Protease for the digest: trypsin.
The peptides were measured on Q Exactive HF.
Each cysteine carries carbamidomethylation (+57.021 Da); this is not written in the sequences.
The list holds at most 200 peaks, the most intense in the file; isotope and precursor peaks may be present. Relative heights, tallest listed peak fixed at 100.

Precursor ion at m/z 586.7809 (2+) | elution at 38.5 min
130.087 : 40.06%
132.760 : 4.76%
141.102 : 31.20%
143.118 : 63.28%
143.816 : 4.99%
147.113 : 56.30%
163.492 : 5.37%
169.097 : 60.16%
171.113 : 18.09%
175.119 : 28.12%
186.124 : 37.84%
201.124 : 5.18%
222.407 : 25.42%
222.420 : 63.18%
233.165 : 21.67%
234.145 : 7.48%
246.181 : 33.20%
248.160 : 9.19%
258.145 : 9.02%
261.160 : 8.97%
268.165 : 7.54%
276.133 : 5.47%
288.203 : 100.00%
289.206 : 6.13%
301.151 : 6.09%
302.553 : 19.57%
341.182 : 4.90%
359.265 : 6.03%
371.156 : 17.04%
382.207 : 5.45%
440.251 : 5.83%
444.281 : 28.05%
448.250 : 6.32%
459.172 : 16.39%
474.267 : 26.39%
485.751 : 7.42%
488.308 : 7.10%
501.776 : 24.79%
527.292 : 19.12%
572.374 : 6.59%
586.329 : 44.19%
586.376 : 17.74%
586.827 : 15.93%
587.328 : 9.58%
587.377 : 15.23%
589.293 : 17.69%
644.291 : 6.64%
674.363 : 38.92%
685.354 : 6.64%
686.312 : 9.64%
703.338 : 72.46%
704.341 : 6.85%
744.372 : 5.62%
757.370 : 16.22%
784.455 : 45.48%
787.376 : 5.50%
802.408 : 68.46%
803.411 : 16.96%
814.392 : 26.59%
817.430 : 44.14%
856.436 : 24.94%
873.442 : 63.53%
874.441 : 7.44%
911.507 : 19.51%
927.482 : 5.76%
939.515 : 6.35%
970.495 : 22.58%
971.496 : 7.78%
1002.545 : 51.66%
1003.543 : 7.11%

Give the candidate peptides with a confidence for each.
SDPAVNDADLR
Match probability: 99%

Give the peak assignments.
- y1, 175.119
- int. PAV, 268.165
- y2, 288.203
- y2 13C, 289.206
- b4, 371.156
- int. PAVN, 382.207
- y4, 474.267
- y9^2+, 485.751
- y5, 589.293
- y6-NH3, 686.312
- y6, 703.338
- y6 13C, 704.341
- y7, 802.408
- y7 13C, 803.411
- y8, 873.442
- y8 13C, 874.441
- y9, 970.495
- y9 13C, 971.496
Apparently also in the isolation window: AVGKDDVEIVK, 2+, precursor 586.83. Ions: y1 147.113, b2 171.113, y2 246.181, y3 359.265, y4 488.308, y5 587.377, b7 685.354, b8 814.392, y7 817.430, b9 927.482, y9 1002.545